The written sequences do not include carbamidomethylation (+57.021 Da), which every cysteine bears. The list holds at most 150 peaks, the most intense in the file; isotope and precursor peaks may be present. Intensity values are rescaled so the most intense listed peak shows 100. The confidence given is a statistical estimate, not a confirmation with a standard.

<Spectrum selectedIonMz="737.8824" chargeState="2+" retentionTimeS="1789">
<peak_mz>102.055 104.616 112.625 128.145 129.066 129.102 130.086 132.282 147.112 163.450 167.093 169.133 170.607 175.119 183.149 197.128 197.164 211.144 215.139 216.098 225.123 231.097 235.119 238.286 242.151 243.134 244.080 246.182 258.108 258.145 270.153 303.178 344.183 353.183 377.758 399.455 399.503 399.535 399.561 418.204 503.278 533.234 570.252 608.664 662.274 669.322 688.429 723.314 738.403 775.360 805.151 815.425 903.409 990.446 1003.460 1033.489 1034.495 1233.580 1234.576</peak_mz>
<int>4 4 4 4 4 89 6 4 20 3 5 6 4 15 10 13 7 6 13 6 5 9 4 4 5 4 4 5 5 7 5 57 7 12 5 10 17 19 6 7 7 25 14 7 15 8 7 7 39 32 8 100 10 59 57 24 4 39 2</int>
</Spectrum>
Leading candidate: KLAESMPGASGAEVK
Confidence: fairly high, 90%
Next best: none close
Elemental formula: C62H107N17O22S
Calculated monoisotopic mass: 1473.7497 Da
Precursor mass error: +0.4 ppm
Bond coverage: 6 of 14
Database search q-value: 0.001
Precursor neutral mass: 1473.750 Da
Order taken from the database: K1-L2, A3-E4, S5-M6, P7-S10, G11-E13
Peak identities: 815.425: y9, 129.102: y1-H2O, 1233.580: y13, 1033.489: y11, 147.112: y1, 503.278: y5, 130.086: y1-NH3, 216.098: int GAS, 258.108: int GAE, 246.182: y2, 102.055: immonium E, 1034.495: y11 isotope, 1234.576: y13 isotope

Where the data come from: In terms of species, the sample is from Schistosoma mansoni. Sample conditions: material: esophageal fragment; time: adult, 45 days after mouse infection. Proteins were subjected to digestion with trypsin.